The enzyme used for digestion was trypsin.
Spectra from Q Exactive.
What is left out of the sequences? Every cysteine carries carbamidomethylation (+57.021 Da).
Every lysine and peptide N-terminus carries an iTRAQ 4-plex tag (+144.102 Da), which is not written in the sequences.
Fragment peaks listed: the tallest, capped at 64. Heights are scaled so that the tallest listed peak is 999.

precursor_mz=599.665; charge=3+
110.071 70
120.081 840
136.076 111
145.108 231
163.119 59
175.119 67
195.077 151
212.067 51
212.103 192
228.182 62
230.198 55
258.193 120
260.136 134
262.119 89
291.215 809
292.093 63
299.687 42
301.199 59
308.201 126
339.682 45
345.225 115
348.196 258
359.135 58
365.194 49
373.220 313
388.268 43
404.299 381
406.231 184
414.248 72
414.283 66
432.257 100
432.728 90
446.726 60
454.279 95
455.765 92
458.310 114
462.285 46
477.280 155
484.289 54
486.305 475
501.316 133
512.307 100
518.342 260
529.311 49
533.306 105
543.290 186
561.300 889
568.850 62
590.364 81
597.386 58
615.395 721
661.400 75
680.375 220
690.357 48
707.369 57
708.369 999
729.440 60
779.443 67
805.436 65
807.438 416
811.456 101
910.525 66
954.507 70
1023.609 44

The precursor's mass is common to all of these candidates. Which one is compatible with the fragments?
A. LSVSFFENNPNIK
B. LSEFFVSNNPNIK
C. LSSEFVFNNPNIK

C; LSSEFVFNNPNIK.

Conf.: 0.99
Fragment assignments: y1 at 291.215 | y2 at 404.299 | y3 at 518.342 | y4 at 615.395 | y4^2 at 308.201 | y5 at 729.440 | b1 at 258.193 | b2 at 345.225 | b3 at 432.257 | b4 at 561.300 | b5 at 708.369 | b6 at 807.438 | b7 at 954.507 | y3-NH3 at 501.316 | y4-H2O at 597.386 | y4-NH3^2 at 299.687 | b3-H2O at 414.248 | b4-H2O at 543.290 | b5-H2O at 690.357 | a1 at 230.198 | a4 at 533.306 | a5 at 680.375 | a6 at 779.443 | int. NP at 212.103 | int. FN at 262.119 | F immonium at 120.081 | tag ion at 145.108